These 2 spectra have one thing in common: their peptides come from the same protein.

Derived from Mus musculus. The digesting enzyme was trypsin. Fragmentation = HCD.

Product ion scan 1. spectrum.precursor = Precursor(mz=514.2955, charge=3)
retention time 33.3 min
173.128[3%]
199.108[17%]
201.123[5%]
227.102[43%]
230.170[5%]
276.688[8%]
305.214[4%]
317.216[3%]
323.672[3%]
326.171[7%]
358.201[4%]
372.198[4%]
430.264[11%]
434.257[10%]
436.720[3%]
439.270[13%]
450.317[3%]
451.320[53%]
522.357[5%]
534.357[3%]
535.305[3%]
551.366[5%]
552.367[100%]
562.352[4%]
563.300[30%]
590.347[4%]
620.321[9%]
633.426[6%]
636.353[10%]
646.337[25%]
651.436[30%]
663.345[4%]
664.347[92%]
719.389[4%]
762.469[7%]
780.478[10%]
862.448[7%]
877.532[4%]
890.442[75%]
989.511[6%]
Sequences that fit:
- [+304.2071]-EETPEVTK[+304.2071] (99%)
Peaks accounted for: 552.37 = y2, 664.35 = b3, 890.44 = b5, 451.32 = y1, 227.10 = internal-PE, 563.30 = b2, 651.44 = y3, 646.34 = b3-H2O, 199.11 = internal-TP, 439.27 = y5 2+, 430.26 = y5-H2O 2+, 434.26 = b1, 780.48 = y4, 636.35 = a3, 276.69 = y2 2+, 862.45 = a5, 762.47 = y4-H2O, 326.17 = internal-PEV, 633.43 = y3-H2O, 989.51 = b6, 201.12 = internal-VT, 877.53 = y5, 305.21 = whole tag, 534.36 = y2-H2O, 173.13 = internal-VT-CO, 535.31 = a2, 317.22 = y3-H2O 2+

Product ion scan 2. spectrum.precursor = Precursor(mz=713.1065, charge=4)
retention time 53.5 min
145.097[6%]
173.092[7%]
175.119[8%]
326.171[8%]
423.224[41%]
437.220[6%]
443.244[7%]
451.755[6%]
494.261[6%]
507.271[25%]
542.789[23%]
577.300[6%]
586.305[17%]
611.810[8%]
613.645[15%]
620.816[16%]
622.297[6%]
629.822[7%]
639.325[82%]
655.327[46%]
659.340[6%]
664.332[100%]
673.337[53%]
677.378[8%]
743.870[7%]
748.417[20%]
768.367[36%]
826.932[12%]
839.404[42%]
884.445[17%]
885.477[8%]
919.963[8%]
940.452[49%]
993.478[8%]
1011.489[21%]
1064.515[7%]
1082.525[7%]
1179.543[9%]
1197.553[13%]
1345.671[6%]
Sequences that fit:
- [+304.2071]-ETAAAHQASSSPPIDAATAEPYGFR (99%)
Peaks accounted for: 664.33 = b11-H2O 2+, 639.33 = y5, 673.34 = b11 2+, 940.45 = y8, 839.40 = y7, 423.22 = internal-PPID, 768.37 = y6, 507.27 = b7 2+, 542.79 = b8 2+, 1011.49 = y9, 748.42 = b5, 884.45 = b15 2+, 586.31 = b9 2+, 620.82 = b10-H2O 2+, 1197.55 = y11, 826.93 = b14 2+, 1179.54 = y11-H2O, 919.96 = b16 2+, 885.48 = b6, 993.48 = y9-H2O, 175.12 = y1, 326.17 = internal-PID, 677.38 = b4, 629.82 = b10 2+, 1082.53 = y10, 443.24 = b6 2+, 1064.52 = y10-H2O, 173.09 = internal-TA, 743.87 = y14-H2O 2+, 577.30 = b9-H2O 2+, 622.30 = y5-NH3, 1345.67 = b11, 494.26 = internal-PPIDA, 145.10 = internal-TA-CO

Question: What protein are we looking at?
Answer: Microtubule-associated protein 1B (Map1b, P14873).